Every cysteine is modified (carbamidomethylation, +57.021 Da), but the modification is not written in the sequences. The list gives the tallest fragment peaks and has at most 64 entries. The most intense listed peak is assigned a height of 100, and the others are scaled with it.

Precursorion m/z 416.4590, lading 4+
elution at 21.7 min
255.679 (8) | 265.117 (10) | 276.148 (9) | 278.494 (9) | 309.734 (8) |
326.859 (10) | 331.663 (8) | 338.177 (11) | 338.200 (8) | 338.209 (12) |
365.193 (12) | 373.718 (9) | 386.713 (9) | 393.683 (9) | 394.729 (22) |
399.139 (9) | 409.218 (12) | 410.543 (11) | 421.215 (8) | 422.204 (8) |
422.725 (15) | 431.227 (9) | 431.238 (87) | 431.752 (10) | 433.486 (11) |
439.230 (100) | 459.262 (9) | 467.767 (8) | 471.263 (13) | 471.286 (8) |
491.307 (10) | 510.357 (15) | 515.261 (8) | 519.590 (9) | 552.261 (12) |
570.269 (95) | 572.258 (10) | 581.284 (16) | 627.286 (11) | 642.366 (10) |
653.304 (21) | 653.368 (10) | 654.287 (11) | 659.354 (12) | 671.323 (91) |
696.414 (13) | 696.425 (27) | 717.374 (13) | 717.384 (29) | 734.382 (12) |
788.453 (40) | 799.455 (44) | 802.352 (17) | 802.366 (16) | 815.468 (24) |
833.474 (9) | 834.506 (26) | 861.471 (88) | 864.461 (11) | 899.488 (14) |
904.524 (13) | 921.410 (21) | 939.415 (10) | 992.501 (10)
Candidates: {"ADRKPGVHMTMTYR": 0.99}
Modifications: none; Formula: C70H115N23O20S2; Monoisotopic mass: 1661.8130 Da; Bond coverage: 7 of 13; Neutral mass: 1661.807 Da; Order not shown by the fragments: A1-K4, P5-V7, Y13-R14
Explained peaks:
255.679 (8) <unassigned> | 265.117 (10) <internal-TY> | 276.148 (9) <b5-NH3++> | 278.494 (9) <unassigned> | 309.734 (8) <unassigned> |
326.859 (10) <unassigned> | 331.663 (8) <unassigned> | 338.177 (11) <y2> | 338.200 (8) <unassigned> | 338.209 (12) <unassigned> |
365.193 (12) <b10+++> | 373.718 (9) <unassigned> | 386.713 (9) <unassigned> | 393.683 (9) <unassigned> | 394.729 (22) <unassigned> |
399.139 (9) <unassigned> | 409.218 (12) <unassigned> | 410.543 (11) <unassigned> | 421.215 (8) <y3-H2O> | 422.204 (8) <y3-NH3> |
422.725 (15) <b8-NH3++> | 431.227 (9) <unassigned> | 431.238 (87) <b8++> | 431.752 (10) <unassigned> | 433.486 (11) <unassigned> |
439.230 (100) <y3> | 459.262 (9) <unassigned> | 467.767 (8) <unassigned> | 471.263 (13) <b4> | 471.286 (8) <unassigned> |
491.307 (10) <unassigned> | 510.357 (15) <unassigned> | 515.261 (8) <unassigned> | 519.590 (9) <unassigned> | 552.261 (12) <y4-H2O> |
570.269 (95) <y4> | 572.258 (10) <unassigned> | 581.284 (16) <unassigned> | 627.286 (11) <unassigned> | 642.366 (10) <unassigned> |
653.304 (21) <y5-H2O> | 653.368 (10) <unassigned> | 654.287 (11) <y5-NH3> | 659.354 (12) <unassigned> | 671.323 (91) <y5> |
696.414 (13) <unassigned> | 696.425 (27) <unassigned> | 717.374 (13) <unassigned> | 717.384 (29) <unassigned> | 734.382 (12) <unassigned> |
788.453 (40) <unassigned> | 799.455 (44) <unassigned> | 802.352 (17) <y6> | 802.366 (16) <unassigned> | 815.468 (24) <unassigned> |
833.474 (9) <a8> | 834.506 (26) <unassigned> | 861.471 (88) <b8> | 864.461 (11) <unassigned> | 899.488 (14) <unassigned> |
904.524 (13) <unassigned> | 921.410 (21) <y7-H2O> | 939.415 (10) <y7> | 992.501 (10) <b9>

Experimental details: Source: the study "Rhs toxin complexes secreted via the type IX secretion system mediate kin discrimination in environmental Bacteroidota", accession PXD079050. Sample species: Chryseobacterium nematophagum. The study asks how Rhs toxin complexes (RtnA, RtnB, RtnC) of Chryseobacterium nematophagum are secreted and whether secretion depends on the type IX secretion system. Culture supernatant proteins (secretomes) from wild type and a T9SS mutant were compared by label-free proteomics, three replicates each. Experimental condition: material: culture supernatant (secreted proteins); time: overnight culture; extract: TCA precipitation. Digestion protease: trypsin. Instrument = timsTOF HT.